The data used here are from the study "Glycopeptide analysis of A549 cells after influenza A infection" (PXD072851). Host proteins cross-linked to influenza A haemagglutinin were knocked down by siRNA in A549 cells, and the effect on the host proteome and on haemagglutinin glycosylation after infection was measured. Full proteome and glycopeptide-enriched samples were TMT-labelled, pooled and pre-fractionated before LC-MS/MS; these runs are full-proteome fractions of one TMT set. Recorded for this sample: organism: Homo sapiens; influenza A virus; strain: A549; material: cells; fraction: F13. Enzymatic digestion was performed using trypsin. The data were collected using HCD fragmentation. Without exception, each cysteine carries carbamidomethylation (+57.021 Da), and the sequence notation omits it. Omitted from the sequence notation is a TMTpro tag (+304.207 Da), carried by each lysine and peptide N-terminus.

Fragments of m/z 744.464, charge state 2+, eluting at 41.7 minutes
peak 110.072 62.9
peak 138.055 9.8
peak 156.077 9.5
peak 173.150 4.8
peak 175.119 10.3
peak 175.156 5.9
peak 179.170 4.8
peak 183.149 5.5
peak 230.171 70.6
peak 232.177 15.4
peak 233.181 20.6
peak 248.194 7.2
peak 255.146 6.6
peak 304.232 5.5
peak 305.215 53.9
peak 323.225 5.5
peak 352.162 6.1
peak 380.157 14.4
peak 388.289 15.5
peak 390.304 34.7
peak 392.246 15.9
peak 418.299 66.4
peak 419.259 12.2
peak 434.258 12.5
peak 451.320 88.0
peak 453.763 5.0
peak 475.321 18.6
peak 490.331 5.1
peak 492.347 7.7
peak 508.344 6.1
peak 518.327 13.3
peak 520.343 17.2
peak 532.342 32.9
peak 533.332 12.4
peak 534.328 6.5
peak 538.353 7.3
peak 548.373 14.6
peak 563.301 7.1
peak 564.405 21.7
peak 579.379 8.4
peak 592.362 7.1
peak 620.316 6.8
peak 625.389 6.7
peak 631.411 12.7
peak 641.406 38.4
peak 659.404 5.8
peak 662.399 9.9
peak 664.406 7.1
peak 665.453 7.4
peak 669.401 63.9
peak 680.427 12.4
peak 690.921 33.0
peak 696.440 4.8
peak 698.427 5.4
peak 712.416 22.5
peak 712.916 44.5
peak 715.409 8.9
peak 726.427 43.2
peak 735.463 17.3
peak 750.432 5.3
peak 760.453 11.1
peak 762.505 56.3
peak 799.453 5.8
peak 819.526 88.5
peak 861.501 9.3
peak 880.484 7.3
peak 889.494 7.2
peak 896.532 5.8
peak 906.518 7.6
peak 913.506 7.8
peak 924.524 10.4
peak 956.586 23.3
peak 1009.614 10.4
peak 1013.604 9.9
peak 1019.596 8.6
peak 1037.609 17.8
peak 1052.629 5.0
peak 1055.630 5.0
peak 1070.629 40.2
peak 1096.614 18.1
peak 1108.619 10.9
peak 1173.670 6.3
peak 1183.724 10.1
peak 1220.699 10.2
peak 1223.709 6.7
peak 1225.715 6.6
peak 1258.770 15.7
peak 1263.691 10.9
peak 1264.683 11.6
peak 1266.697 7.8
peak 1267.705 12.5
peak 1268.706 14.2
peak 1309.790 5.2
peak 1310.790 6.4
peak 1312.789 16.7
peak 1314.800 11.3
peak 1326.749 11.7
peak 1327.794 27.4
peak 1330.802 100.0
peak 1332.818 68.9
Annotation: y1 (451.320) | y2 (564.405) | y3 (665.453) | y4 (762.505) | y5 (819.526) | y6 (956.586) | y7 (1013.604) | y8 (1070.629) | b1 (418.299) | b2 (475.321) | b3 (532.342) | b4 (669.401) | b5 (726.427) | b7 (924.524) | b8 (1037.609) | b7-18 (906.518) | b7-18^2 (453.763) | b8-18 (1019.596) | a1 (390.304) | a4 (641.406) | a5 (698.427) | a7 (896.532) | a8 (1009.614) | precursor-18^2 (735.463) | imm H (110.072) | tag ion (305.215)
Peptide: IGGHGPTLK
Est. probability: 99%
Modified residues: only the fixed ones
Theoretical neutral mass: 1486.9117 Da
Intensity explained: 46%
Cleavages seen: 8 of 8
Protein match: Thioredoxin reductase 1, cytoplasmic (TXNRD1, Q16881)
Protein positions: 130-138
Organism: Homo sapiens
Neutral mass: 1486.913 Da
Order taken from the database: none